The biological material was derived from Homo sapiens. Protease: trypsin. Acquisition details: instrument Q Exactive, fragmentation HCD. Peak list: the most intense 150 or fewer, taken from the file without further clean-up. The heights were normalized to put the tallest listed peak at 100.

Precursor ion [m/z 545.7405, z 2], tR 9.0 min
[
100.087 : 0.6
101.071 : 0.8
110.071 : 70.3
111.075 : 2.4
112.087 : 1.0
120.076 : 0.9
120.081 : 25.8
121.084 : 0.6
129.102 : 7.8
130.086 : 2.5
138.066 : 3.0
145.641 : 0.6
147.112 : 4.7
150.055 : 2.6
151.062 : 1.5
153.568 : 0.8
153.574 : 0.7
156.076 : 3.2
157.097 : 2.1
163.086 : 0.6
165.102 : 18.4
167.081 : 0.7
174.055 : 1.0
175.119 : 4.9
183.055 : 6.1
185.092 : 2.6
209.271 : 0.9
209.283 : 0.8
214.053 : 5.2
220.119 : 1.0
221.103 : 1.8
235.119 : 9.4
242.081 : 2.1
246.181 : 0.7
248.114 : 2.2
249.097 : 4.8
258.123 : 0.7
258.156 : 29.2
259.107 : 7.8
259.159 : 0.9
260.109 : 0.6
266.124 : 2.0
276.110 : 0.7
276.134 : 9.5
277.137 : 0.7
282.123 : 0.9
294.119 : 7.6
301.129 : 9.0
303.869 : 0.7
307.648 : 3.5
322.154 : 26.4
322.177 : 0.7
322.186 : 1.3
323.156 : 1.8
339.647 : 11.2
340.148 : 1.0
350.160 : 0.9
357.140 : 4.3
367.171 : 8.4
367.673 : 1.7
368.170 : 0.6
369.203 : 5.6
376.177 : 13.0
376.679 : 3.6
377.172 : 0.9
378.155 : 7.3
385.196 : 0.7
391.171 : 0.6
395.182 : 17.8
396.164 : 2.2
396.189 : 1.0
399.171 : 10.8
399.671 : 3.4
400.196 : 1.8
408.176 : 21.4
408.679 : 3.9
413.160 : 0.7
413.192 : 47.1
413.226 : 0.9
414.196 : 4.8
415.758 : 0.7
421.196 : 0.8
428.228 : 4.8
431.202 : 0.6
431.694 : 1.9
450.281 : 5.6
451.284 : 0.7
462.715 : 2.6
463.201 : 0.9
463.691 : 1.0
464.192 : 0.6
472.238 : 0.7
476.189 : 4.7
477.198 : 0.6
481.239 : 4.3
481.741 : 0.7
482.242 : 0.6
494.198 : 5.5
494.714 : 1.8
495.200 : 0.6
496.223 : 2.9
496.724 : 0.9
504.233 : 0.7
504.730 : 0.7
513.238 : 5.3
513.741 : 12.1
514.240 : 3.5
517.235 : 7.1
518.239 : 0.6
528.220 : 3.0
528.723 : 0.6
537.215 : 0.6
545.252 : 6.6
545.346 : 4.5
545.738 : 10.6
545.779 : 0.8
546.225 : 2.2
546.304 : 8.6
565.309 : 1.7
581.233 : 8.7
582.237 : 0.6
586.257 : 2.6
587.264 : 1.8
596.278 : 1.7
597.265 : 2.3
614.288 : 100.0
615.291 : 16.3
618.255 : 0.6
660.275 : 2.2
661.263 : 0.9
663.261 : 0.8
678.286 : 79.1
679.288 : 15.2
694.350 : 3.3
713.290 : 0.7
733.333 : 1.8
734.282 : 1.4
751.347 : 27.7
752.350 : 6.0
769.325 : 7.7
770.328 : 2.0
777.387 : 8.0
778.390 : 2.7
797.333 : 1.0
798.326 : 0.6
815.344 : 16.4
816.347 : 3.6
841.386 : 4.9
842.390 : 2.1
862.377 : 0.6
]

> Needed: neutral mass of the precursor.
Subtract 1.00728 from the m/z and multiply the result by 2: 1089.466 Da.

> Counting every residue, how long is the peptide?
9 residues.

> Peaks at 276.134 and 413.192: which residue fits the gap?
Subtraction gives 137.058, which matches the residue mass of histidine (H) (137.059).

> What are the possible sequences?
1. FQHPGSDM[+15.9949]R, 0.99

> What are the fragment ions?
Imm-Q at 101.071, Imm-H at 110.071, Imm-H+i at 111.075, Imm-R-NH3 at 112.087, Imm-F at 120.081, Imm-F+i at 121.084, y1 at 175.119, int HP at 235.119, b2-H2O at 258.123, y2-CH4SO at 258.156, b2-NH3 at 259.107, y2-CH4SO+i at 259.159, b2-NH3+i at 260.109, int QH at 266.124, b2 at 276.134, b2+i at 277.137, y6-CH4SO^2 at 307.648, y2 at 322.154, y2+i at 323.156, y6^2 at 339.647, y6^2+i at 340.148, int PGSD at 357.140, y7-CH4SO^2 at 376.177, y7-CH4SO^2+i at 376.679, a3 at 385.196, b3-H2O at 395.182, b3-NH3 at 396.164, b3-H2O+i at 396.189, y7-H2O^2 at 399.171, y7-H2O^2+i at 399.671, y7^2 at 408.176, y7^2+i at 408.679, b3 at 413.192, b3+i at 414.196, y8-H2O^2 at 463.201, y8-NH3^2 at 463.691, y8-NH3^2+i at 464.192, p-CH4SO^2 at 513.741, p-CH4SO^2+i at 514.240, y5-CH4SO at 517.235, y5-CH4SO+i at 518.239, p^2 at 545.738, y5 at 581.233, y5+i at 582.237, y6-CH4SO at 614.288, y6-CH4SO+i at 615.291, y6-H2O at 660.275, y6-NH3 at 661.263, y6 at 678.286, y6+i at 679.288, y7-CH4SO at 751.347, y7-CH4SO+i at 752.350, b7 at 769.325, b7+i at 770.328, y7-H2O at 797.333, y7 at 815.344, y7+i at 816.347

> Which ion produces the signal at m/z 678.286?
For m/z 678.286, the assignment is y6: the last 6 residues (PGSDMR), charge 1+.

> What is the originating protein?
Caveolae-associated protein 2 (CAVIN2, O95810), residues 11 to 19.